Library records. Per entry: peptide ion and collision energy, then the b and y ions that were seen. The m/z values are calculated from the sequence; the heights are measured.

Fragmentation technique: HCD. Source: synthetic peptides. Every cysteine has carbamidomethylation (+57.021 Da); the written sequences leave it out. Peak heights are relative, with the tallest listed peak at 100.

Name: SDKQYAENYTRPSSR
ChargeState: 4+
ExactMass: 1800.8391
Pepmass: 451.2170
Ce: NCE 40
mzs: [175.119,203.066,223.622,262.151,301.672,331.161,349.183,352.196,433.728,446.236,459.220,485.228,490.749,555.270,590.789,622.283,672.321,693.320,727.339,736.350,936.406]
intensities: [41,11,5,5,11,14,10,41,56,100,36,5,94,71,29,17,13,5,3,6,2]
ion: ["y1","b2","y4²⁺","y2","y5²⁺","b3","y3","y6²⁺","y7²⁺","y4","b4","b12³⁺","y8²⁺","y9²⁺","y10²⁺","b5","y11²⁺","b6","b12²⁺","y12²⁺","b8"]

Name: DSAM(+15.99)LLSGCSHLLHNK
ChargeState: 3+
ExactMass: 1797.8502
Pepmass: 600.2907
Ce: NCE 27
mzs: [147.113,203.066,261.156,274.103,398.215,421.139,424.741,504.756,511.299,533.267,534.223,576.783,633.325,647.307,689.867,734.339,761.442,763.384,798.903,842.419,848.474,1065.526,1152.558,1265.642]
intensities: [3,11,8,14,8,24,2,2,6,32,12,90,100,2,96,1,2,57,19,1,3,4,7,2]
ion: ["y1","b2","y2","b3","y3","b4","y7²⁺","y8²⁺","y4","y9²⁺","b5","y10²⁺","y11²⁺","b6","y12²⁺","b7","y6","y13²⁺","y14²⁺","y15²⁺","y7","y9","y10","y11"]

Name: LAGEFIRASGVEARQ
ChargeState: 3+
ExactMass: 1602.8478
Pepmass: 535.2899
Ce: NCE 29
mzs: [185.128,242.150,371.193,374.215,487.262,503.257,543.804,617.339,659.347,681.860,710.371,745.889,746.379]
intensities: [17,3,1,5,2,2,4,16,1,6,100,57,38]
ion: ["b2","b3","b4","y3","y9²⁺","y4","y10²⁺","y11²⁺","y6","y12²⁺","y13²⁺","y14²⁺","y7"]

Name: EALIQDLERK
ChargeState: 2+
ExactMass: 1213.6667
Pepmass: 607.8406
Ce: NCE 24
mzs: [201.087,303.214,314.171,427.255,451.259,507.801,543.319,545.341,660.367,788.426,901.510,1014.594]
intensities: [25,25,62,12,25,62,38,25,50,100,50,12]
ion: ["b2","y2","b3","b4","y7²⁺","y8²⁺","y9²⁺","y4","y5","y6","y7","y8"]

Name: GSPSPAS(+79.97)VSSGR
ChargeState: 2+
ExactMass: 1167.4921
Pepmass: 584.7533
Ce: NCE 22
mzs: [145.061,319.172,329.146,406.204,420.684,497.235,505.273,512.727,556.243,672.271,840.361,927.393,1024.446]
intensities: [1,1,9,4,14,1,2,100,3,1,18,3,2]
ion: ["b2","y3","b4","y4","y8²⁺","b6","y5","y10²⁺","y11²⁺","y6","y8","y9","y10"]

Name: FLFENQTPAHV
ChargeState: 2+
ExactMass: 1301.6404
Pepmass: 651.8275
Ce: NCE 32
mzs: [118.086,255.145,261.160,326.182,383.696,408.228,423.235,521.751,524.283,537.271,578.293,652.341,766.384,779.372,880.420,895.427,1042.495,1155.579]
intensities: [1,47,72,8,2,6,100,3,36,3,2,5,40,2,2,36,64,4]
ion: ["y1","y2","b2","y3","y7²⁺","b3","y4","y9²⁺","y5","b4","y10²⁺","y6","y7","b6","b7","y8","y9","y10"]

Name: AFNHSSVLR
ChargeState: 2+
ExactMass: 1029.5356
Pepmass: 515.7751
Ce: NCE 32
mzs: [175.119,219.113,288.203,333.156,349.701,387.271,406.722,470.215,474.303,480.257,557.247,561.336,644.279,698.394,743.347,812.437,856.431,959.506]
intensities: [24,26,5,5,54,4,58,8,31,27,5,100,2,50,4,44,2,2]
ion: ["y1","b2","y2","b3","y6²⁺","y3","y7²⁺","b4","y4","y8²⁺","b5","y5","b6","y6","b7","y7","b8","y8"]

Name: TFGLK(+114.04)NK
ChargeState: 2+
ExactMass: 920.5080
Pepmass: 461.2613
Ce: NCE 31
mzs: [147.113,249.123,261.156,306.145,308.692,410.737,503.294,616.378,673.399,820.468]
intensities: [14,13,14,9,4,5,25,16,100,7]
ion: ["y1","b2","y2","b3","y4²⁺","y6²⁺","y3","y4","y5","y6"]

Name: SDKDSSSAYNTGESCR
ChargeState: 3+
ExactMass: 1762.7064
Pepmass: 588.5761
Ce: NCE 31
mzs: [175.119,203.066,304.626,331.161,335.150,354.146,355.150,389.664,422.182,446.188,471.196,533.220,551.224,578.741,608.246,620.252,707.284,709.293,778.321,823.336,941.385,986.400,1055.428]
intensities: [6,4,1,2,5,2,7,3,37,9,2,6,24,3,100,6,11,55,55,48,17,9,8]
ion: ["y1","b2","y5²⁺","b3","y2","b7²⁺","y6²⁺","b8²⁺","y3","b4","b9²⁺","b5","y4","b11²⁺","y5","b6","b7","y6","b8","y7","b9","y8","b10"]

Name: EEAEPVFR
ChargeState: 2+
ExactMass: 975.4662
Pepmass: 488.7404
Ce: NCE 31
mzs: [175.119,259.092,259.658,322.187,330.130,421.256,518.309,647.351,718.388,847.431]
intensities: [6,7,19,9,2,5,100,10,29,2]
ion: ["y1","b2","y4²⁺","y2","b3","y3","y4","y5","y6","y7"]

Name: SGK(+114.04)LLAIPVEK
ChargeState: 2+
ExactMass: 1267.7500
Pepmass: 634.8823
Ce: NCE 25
mzs: [147.113,276.155,375.224,387.199,472.277,500.283,562.856,585.361,591.366,613.367,656.398,684.404,769.482,797.488,882.566,993.609,1122.652]
intensities: [4,7,2,51,100,41,28,25,4,31,52,20,67,54,61,4,4]
ion: ["y1","y2","y3","b3","y4","b4","y9²⁺","y5","y10²⁺","b5","y6","b6","y7","b7","y8","b9","b10"]

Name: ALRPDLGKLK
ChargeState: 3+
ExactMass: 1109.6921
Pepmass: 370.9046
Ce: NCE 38
mzs: [147.113,171.118,185.128,223.160,260.197,277.158,341.230,385.742,388.292,438.282,445.313,463.793,520.335,553.309,558.397,666.393,673.424,723.415,770.477,851.510]
intensities: [67,4,13,2,52,1,34,1,8,9,38,5,4,100,8,2,4,3,4,1]
ion: ["y1","b3²⁺","b2","y4²⁺","y2","b5²⁺","b3","y7²⁺","y3","b4","y4","y8²⁺","y9²⁺","b5","y5","b6","y6","b7","y7","b8"]

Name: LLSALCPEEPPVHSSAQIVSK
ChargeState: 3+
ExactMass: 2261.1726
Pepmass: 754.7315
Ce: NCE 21
mzs: [227.175,314.207,385.245,498.329,625.349,658.359,689.870,755.412,802.918,882.933,939.475,974.993,1013.497,1018.510,1249.690]
intensities: [13,4,9,10,12,9,2,100,59,42,12,6,2,27,3]
ion: ["b2","b3","b4","b5","y12²⁺","b6","y13²⁺","b7","y15²⁺","y16²⁺","y17²⁺","y18²⁺","b9","y19²⁺","y12"]